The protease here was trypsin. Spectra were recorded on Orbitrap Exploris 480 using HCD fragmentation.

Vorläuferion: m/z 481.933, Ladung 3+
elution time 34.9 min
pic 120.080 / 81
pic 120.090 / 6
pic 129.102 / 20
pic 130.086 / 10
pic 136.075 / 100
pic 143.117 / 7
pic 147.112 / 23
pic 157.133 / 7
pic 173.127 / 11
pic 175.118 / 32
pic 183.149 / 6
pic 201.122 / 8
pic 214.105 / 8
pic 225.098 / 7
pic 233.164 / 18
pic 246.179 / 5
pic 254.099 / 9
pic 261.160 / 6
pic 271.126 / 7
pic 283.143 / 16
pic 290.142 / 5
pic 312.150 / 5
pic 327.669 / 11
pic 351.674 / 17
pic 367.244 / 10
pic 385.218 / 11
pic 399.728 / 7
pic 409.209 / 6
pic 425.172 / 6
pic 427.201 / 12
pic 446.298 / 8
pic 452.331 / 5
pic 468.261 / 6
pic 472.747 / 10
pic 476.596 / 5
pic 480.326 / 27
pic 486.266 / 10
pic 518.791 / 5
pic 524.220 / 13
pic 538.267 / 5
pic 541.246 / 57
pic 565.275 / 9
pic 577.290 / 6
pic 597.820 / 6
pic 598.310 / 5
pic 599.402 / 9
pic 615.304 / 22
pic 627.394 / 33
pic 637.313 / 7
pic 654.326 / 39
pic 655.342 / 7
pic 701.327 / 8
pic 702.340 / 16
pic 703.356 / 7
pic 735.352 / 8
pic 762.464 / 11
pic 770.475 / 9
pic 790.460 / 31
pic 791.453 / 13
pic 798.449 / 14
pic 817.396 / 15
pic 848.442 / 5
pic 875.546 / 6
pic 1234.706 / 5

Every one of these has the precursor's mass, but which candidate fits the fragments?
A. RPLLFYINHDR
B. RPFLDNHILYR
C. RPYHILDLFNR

Candidate A.

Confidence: secure
Peak identities: 136.08 = immonium Y, 120.08 = immonium F, 541.25 = y4, 654.33 = y5, 627.39 = b5, 175.12 = y1, 790.46 = b6, 480.33 = b4, 233.16 = internal-LF-CO, 817.40 = y6, 524.22 = y4-NH3, 427.20 = y3, 327.67 = y5(2+), 762.46 = a6, 367.24 = b3, 599.40 = a5, 214.11 = y3(2+), 271.13 = y4(2+), 637.31 = y5-NH3, 261.16 = internal-LF, 452.33 = a4, 538.27 = internal-FYIN, 290.14 = y2